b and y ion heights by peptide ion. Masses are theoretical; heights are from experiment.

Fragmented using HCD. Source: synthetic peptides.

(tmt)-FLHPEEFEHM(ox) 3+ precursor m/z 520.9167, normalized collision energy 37
166.053 12 y1
303.112 12 y2
314.194 7 b3++
362.721 1 b4++
377.239 53 b1
427.242 15 b5++
432.155 2 y3
467.684 5 y7++
490.323 100 b2
491.763 33 b6++
565.298 13 b7++
579.223 3 y4
627.382 61 b3
629.819 11 b8++
708.266 5 y5
837.308 7 y6
853.477 1 b5
934.361 3 y7
982.520 2 b6
1129.588 1 b7
1258.631 2 b8

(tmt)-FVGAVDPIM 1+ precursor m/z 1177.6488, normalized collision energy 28
360.195 2 y3
377.239 6 b1
476.307 9 b2
533.328 4 b3
604.366 13 b4
703.434 21 b5
801.417 2 y8
818.461 100 b6
915.514 3 b7
1028.598 12 b8

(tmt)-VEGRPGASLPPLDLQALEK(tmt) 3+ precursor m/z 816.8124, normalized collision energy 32
329.239 1 b1
376.276 5 y1
458.281 1 b2
492.277 2 b8++
505.318 5 y2
548.819 5 b9++
597.346 5 b10++
618.402 5 y3
645.872 1 b11++
676.903 10 y10++
689.440 7 y4
702.414 3 b12++
759.927 25 b13++
816.470 32 b14++
817.498 100 y5
880.499 8 b15++
916.017 5 b16++
930.582 6 y6
972.559 2 b17++
996.078 1 y17++
1037.081 2 b18++
1045.609 2 y7
1060.599 1 y18++
1096.631 3 b9
1255.746 1 y9
1352.799 1 y10

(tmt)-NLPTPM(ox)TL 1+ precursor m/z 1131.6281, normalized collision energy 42
233.150 4 y2
344.213 100 b1
380.185 1 y3
457.297 36 b2
477.238 3 y4
554.350 6 b3
655.398 5 b4

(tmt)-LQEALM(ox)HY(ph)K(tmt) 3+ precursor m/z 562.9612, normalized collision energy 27
343.254 4 b1
376.276 33 y1
378.686 100 y3++
452.203 74 y4++
508.746 22 y5++
534.789 30 b7++
600.355 29 b3
619.305 46 y2
656.304 18 b8++
671.393 40 b4
756.364 35 y3
784.477 56 b5
931.512 25 b6

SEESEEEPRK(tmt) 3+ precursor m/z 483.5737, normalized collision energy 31
217.082 29 b2
315.218 23 y3++
346.124 3 b3
376.276 6 y1
379.740 7 y4++
444.261 13 y5++
508.782 10 y6++
552.298 56 y7++
616.820 100 y8++
681.341 6 y9++

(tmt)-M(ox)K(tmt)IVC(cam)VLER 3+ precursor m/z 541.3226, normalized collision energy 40
175.119 100 y1
304.162 5 y2
367.735 4 b2++
377.206 2 b1
417.246 6 y3
424.277 6 b3++
473.812 10 b4++
516.314 7 y4
553.827 18 b5++
603.361 7 b6++
623.381 34 y8++
659.903 2 b7++
676.345 20 y5
724.424 1 b8++
775.413 18 y6
888.497 15 y7

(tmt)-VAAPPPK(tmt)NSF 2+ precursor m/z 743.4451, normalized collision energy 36
329.239 38 b1
400.276 66 b2
411.240 1 y5++
459.766 12 y6++
471.313 70 b3
508.292 9 y7++
560.368 4 b7++
568.366 7 b4
617.390 5 b8++
660.906 3 b9++
724.419 4 y4
821.472 38 y5
918.525 66 y6
1015.577 100 y7
1086.615 13 y8
1157.652 9 y9

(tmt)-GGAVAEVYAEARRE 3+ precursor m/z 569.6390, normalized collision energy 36
148.060 9 y1
266.154 36 y4++
304.162 8 y2
366.193 6 y6++
415.250 9 b3
447.725 7 y7++
460.263 3 y3
497.259 45 y8++
514.319 37 b4
531.300 7 y4
585.356 45 b5
597.299 4 y10++
702.378 10 b12++
710.863 10 y13++
714.398 100 b6
731.379 6 y6
813.467 33 b7
894.443 5 y7
1176.610 5 b10

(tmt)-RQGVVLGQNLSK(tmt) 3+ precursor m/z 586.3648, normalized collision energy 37
193.639 2 b1++
257.669 2 b2++
286.179 3 b3++
335.714 14 b4++
376.276 30 y1
385.248 30 b5++
441.790 16 b6++
463.308 100 y2
470.301 16 b7++
534.330 35 b8++
571.351 3 b3
576.392 30 y3
591.351 48 b9++
647.893 7 b10++
670.420 9 b4
690.435 31 y4
769.488 16 b5
818.493 3 y5
875.515 18 y6
882.572 8 b6
939.594 10 b7
988.599 7 y7
1067.652 7 b8
1181.695 4 b9

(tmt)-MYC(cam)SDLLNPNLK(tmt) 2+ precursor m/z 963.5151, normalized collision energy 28
361.211 27 b1
376.276 38 y1
489.360 14 y2
524.274 16 b2
603.403 4 y3
684.305 15 b3
700.456 100 y4
771.337 7 b4
814.498 41 y5
886.364 60 b5
927.582 16 y6
999.448 26 b6
1040.667 35 y7
1112.532 37 b7
1155.693 5 y8
1226.575 56 b8
1242.725 9 y9
1402.756 11 y10
1437.670 5 b10
1550.754 9 b11
1565.819 7 y11

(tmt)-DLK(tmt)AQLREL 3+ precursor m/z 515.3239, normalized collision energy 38
132.102 9 y1
261.145 2 y2
345.197 37 b1
408.273 35 b3++
417.246 6 y3
443.792 37 b4++
458.281 9 b2
507.821 100 b5++
530.330 6 y4
543.845 23 y7++
564.363 32 b6++
600.387 52 y8++
658.388 21 y5
729.425 9 y6